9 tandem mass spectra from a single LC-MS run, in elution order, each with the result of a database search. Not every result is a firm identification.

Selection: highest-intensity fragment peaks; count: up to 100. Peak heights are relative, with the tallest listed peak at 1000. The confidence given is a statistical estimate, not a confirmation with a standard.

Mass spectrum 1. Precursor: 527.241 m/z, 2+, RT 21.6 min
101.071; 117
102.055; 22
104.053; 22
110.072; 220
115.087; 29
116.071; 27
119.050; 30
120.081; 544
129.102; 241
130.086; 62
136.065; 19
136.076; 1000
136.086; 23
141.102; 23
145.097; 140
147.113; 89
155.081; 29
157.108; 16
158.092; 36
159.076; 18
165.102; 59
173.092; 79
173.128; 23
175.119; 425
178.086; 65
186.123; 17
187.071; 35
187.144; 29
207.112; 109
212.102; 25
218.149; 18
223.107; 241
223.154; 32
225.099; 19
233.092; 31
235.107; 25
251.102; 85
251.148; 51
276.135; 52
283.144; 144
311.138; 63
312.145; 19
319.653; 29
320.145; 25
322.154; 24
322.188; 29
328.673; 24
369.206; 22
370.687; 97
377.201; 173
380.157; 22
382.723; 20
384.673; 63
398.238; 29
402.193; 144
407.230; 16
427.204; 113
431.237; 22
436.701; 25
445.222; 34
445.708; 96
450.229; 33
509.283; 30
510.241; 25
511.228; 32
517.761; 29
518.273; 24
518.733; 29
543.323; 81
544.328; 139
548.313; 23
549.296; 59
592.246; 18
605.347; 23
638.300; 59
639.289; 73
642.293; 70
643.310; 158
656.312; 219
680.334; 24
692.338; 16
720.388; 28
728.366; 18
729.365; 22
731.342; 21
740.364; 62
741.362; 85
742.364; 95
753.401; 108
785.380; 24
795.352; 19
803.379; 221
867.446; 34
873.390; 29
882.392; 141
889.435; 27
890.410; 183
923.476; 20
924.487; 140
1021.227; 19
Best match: YSFQTHDR
Confidence in the match: 0.95
Elemental formula: C46H64N14O15
Calculated mass: 1052.4676 Da
Matched intensity: 54%
Bond coverage: 5 of 7
Protein match: RAC-alpha serine/threonine-protein kinase (AKT1, P31749)
Taxon: Homo sapiens
Interpreted peaks: imm(Q) (101.071) | imm(H) (110.072) | imm(F) (120.081) | imm(Y) (136.076) | y1-H2O (157.108) | y1-NH3 (158.092) | y1 (175.119) | int(SF-CO) (207.112) | a2 (223.107) | b2-H2O (233.092) | int(SF) (235.107) | b2 (251.102) | int(FQ) (276.135) | y5-H2O²⁺ (319.653) | y5-NH3²⁺ (320.145) | b3-H2O (380.157) | y6²⁺ (402.193) | y3 (427.204) | y7-H2O²⁺ (436.701) | y7²⁺ (445.708) | y4-H2O (510.241) | y4-NH3 (511.228) | prec-NH3²⁺ (518.733) | y5-H2O (638.300) | y5-NH3 (639.289) | y5 (656.312) | y6 (803.379) | y7-NH3 (873.390) | y7 (890.410)

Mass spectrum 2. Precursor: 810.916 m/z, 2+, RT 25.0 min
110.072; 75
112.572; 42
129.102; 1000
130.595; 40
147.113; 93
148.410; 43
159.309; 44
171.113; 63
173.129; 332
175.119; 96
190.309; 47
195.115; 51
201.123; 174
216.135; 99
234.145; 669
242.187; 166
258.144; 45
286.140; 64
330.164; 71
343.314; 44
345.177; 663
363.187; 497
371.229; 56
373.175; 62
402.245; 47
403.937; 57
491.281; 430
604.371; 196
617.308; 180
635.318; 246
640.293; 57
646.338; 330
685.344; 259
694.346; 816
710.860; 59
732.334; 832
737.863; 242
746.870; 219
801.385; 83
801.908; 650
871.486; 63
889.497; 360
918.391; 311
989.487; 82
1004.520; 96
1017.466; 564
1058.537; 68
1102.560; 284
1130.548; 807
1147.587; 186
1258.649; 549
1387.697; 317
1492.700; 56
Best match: TVEMRDGEVIKESK
Confidence in the match: 0.99
Elemental formula: C67H117N19O25S
Calculated mass: 1619.8189 Da
Matched intensity: 87%
Bond coverage: 10 of 13
Protein match: Glial fibrillary acidic protein (GFAP, P14136)
Taxon: Homo sapiens
Interpreted peaks: y1-H2O (129.102) | y1 (147.113) | a2 (173.129) | b2 (201.123) | y2-H2O (216.135) | y2 (234.145) | int(IK) (242.187) | int(KE) (258.144) | int(GEV) (286.140) | b3 (330.164) | y3-H2O (345.177) | y3 (363.187) | int(IKE) (371.229) | y4 (491.281) | y5 (604.371) | b5 (617.308) | y11²⁺ (646.338) | b12-H2O²⁺ (685.344) | b12²⁺ (694.346) | y12²⁺ (710.860) | b6 (732.334) | b13²⁺ (737.863) | prec-H2O²⁺ (801.908) | y8-H2O (871.486) | y8 (889.497) | b8 (918.391) | y9 (1004.520) | b9 (1017.466) | a10 (1102.560) | b10 (1130.548) | b11 (1258.649) | b12 (1387.697)

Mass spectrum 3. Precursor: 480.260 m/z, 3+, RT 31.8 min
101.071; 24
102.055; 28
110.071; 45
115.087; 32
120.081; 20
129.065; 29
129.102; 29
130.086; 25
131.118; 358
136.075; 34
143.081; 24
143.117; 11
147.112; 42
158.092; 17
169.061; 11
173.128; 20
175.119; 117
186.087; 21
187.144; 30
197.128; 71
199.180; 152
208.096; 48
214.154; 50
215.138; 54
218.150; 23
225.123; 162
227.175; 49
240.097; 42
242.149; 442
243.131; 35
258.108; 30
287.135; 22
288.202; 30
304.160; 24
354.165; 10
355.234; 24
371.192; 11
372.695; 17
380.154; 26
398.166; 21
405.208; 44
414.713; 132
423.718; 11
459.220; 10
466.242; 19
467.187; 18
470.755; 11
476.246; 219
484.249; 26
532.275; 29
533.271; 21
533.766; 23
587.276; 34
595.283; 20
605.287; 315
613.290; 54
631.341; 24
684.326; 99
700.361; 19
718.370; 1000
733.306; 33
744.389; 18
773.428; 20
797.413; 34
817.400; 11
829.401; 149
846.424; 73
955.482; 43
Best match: LLEQGTLAEEHAK
Confidence in the match: 0.90
Elemental formula: C62H103N17O22
Calculated mass: 1437.7464 Da
Matched intensity: 15%
Bond coverage: 8 of 12
Protein match: Mitogen-activated protein kinase 4 (MAPK4, P31152)
Taxon: Homo sapiens
Interpreted peaks: imm(Q) (101.071) | imm(E) (102.055) | imm(H) (110.071) | y1-H2O (129.102) | y1-NH3 (130.086) | y1 (147.112) | a2 (199.180) | y2 (218.150) | b2 (227.175) | y4-H2O (466.242) | y4 (484.249) | y10-H2O²⁺ (533.271) | y5-H2O (595.283) | y5 (613.290) | y6 (684.326) | y7 (797.413) | y9 (955.482)

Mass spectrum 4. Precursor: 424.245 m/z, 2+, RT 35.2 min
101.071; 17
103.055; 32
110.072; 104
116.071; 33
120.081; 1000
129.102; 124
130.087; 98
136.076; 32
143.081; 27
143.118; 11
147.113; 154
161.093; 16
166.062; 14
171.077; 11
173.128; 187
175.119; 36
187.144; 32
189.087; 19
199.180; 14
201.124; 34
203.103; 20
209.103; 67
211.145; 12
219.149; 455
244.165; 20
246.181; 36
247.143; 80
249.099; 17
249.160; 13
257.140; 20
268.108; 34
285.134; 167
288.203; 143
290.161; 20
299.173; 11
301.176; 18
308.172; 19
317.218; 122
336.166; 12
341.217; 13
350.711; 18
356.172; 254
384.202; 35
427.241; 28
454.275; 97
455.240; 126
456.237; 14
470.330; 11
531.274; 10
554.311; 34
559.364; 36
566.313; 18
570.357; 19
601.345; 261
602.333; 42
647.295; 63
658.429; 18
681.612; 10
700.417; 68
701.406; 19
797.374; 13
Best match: FVFHAVK
Confidence in the match: 0.99
Elemental formula: C43H62N10O8
Calculated mass: 846.4752 Da
Matched intensity: 74%
Bond coverage: 6 of 6
Protein match: Guanine nucleotide-binding protein subunit alpha-12 (GNA12, Q03113)
Taxon: Homo sapiens
Interpreted peaks: imm(H) (110.072) | imm(F) (120.081) | y1-H2O (129.102) | y1-NH3 (130.087) | y1 (147.113) | int(HA) (209.103) | a2 (219.149) | y2 (246.181) | b2 (247.143) | int(FH-CO) (257.140) | int(FH) (285.134) | y5²⁺ (301.176) | int(HAV) (308.172) | y3 (317.218) | y6²⁺ (350.711) | int(FHA) (356.172) | int(VFH) (384.202) | y4 (454.275) | int(VFHA) (455.240) | b4 (531.274) | y5 (601.345) | y6 (700.417)

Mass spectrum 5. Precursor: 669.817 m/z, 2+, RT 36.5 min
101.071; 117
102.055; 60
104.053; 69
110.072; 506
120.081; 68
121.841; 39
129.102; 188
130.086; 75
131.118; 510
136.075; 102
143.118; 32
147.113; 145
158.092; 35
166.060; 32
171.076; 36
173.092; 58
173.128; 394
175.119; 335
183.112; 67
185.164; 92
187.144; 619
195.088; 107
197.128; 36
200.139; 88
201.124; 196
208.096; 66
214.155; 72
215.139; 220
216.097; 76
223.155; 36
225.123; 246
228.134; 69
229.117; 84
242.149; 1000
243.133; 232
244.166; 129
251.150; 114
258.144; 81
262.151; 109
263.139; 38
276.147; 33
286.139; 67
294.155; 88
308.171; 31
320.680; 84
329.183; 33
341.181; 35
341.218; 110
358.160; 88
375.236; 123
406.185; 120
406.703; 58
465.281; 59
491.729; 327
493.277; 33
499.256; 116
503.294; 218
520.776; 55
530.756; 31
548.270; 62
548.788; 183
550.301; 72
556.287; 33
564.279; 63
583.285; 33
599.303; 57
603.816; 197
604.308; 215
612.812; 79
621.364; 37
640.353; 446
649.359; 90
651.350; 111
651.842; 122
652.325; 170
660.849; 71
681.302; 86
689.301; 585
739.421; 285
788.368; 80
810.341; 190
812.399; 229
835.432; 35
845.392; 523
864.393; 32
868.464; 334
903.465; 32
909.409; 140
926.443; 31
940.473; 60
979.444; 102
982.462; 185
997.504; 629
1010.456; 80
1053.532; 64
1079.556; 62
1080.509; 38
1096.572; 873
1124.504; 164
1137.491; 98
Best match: TLNTVEC(+57.02)YNPK
Confidence in the match: 0.90
Elemental formula: C57H91N15O20S
Calculated mass: 1337.6286 Da
Matched intensity: 15%
Bond coverage: 7 of 10
Interpreted peaks: imm(E) (102.055) | y1-H2O (129.102) | y1-NH3 (130.086) | imm(Y) (136.075) | y1 (147.113) | a2 (187.144) | b2-H2O (197.128) | b2 (215.139) | y2 (244.166) | b3 (329.183) | y3-NH3 (341.181) | y5 (681.302) | y6 (810.341) | y7 (909.409) | y8 (1010.456) | y9 (1124.504)
Probably co-isolated: IEIHGVPADC(+57.02)AR/2 at m/z 669.33, with y1 (175.119) | b2 (243.133) | y3 (406.185) | b4 (493.277) | b5 (550.301) | y6 (689.301) | y7 (788.368) | y8 (845.392)

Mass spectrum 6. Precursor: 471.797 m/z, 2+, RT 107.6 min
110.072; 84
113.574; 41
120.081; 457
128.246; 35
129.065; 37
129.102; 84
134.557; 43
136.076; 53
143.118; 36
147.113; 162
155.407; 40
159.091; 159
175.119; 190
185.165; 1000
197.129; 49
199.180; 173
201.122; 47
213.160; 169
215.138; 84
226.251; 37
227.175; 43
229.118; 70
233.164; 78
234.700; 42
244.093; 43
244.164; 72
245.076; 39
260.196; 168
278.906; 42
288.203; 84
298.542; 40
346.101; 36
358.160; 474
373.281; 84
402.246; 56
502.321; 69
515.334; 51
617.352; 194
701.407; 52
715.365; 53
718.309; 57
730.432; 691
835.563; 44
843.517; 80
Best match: VLLDEILK
Confidence in the match: 0.70
Not ruled out: VIIDELIK (confidence 0.30)
Interpreted peaks (first sequence): y1-H2O (129.102) | y1 (147.113) | a2 (185.165) | int(LL-CO) (199.180) | int(LD-CO) (201.122) | b2 (213.160) | int(LL) (227.175) | int(LD) (229.118) | int(DE) (245.076) | y2 (260.196) | int(LDE) (358.160) | y3 (373.281) | y4 (502.321) | y5 (617.352) | y6 (730.432) | y7 (843.517)

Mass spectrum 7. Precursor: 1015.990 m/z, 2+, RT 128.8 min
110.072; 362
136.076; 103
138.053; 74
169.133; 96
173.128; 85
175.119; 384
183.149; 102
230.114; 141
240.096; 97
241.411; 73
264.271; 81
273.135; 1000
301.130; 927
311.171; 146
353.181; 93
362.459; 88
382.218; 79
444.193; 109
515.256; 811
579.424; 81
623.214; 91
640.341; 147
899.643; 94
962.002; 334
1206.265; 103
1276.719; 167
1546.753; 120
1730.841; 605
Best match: HYPVNSVIFC(+57.02)ALDPQDR
Confidence in the match: 0.60
Interpreted peaks: imm(H) (110.072) | imm(Y) (136.076) | y1 (175.119) | a2 (273.135) | b2 (301.130) | int(PVN) (311.171) | y4 (515.256) | y15 (1730.841)

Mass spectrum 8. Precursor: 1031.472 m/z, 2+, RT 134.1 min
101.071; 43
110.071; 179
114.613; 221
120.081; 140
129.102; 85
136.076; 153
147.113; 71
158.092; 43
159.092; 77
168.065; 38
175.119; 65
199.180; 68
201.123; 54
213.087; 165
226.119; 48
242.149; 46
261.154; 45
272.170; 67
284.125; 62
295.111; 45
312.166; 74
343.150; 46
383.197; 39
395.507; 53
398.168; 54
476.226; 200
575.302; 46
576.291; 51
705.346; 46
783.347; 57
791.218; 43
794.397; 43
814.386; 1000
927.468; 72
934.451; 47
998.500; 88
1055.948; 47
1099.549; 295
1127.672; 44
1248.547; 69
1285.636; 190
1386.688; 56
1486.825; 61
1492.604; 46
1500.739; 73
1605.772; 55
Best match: YDPDANTWTALPPMNEAR
Confidence in the match: 0.90
Elemental formula: C90H132N24O30S
Calculated mass: 2060.9262 Da
Matched intensity: 53%
Bond coverage: 8 of 17
Protein match: Gigaxonin (GAN, Q9H2C0)
Taxon: Homo sapiens
Interpreted peaks: imm(Y) (136.076) | y1-NH3 (158.092) | imm(W) (159.092) | y1 (175.119) | int(DP) (213.087) | int(PDA) (284.125) | int(PDAN) (398.168) | y7 (814.386) | y8 (927.468) | y9 (998.500) | y10 (1099.549) | b11 (1248.547) | y11 (1285.636) | y12 (1386.688) | y13 (1500.739)

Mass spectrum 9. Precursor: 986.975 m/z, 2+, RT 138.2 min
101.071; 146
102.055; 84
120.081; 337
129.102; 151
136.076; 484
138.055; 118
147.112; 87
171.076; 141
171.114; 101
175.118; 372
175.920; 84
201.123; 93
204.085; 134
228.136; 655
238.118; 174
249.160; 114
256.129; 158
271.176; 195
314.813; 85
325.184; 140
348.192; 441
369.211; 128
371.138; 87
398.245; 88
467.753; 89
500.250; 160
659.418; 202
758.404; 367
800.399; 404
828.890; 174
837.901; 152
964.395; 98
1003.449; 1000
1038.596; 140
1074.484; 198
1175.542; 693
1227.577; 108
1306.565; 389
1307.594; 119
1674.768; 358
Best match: VAGAPGTLMTAPEYYEFR
Confidence in the match: 0.90
Elemental formula: C90H133N21O27S
Calculated mass: 1971.9400 Da
Matched intensity: 61%
Bond coverage: 8 of 17
Protein match: DALR anticodon-binding domain-containing protein 3 (DALRD3, Q5D0E6)
Taxon: Homo sapiens
Interpreted peaks: imm(E) (102.055) | imm(F) (120.081) | imm(Y) (136.076) | b2 (171.114) | y1 (175.118) | b3 (228.136) | int(PGT-H2O) (238.118) | int(PGT) (256.129) | int(PGTL) (369.211) | int(PGTLM) (500.250) | y14-H2O²⁺ (828.890) | y14²⁺ (837.901) | y7 (1003.449) | y8 (1074.484) | y9 (1175.542) | y10 (1306.565) | y14 (1674.768)

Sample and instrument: The sample derives from Homo sapiens. Label-free proteomic comparison of the two craniopharyngioma subtypes, adamantinomatous (ACP) and papillary (PCP), using frozen tumor tissue. Six ACP and six PCP tumors were each analysed by single-run LC-MS/MS to find subtype-associated protein changes. Conditions of this sample: material: tumor tissue; clinical group: adamantinomatous craniopharyngioma. Enzyme: trypsin. Acquisition details: instrument Q Exactive Plus, fragmentation HCD.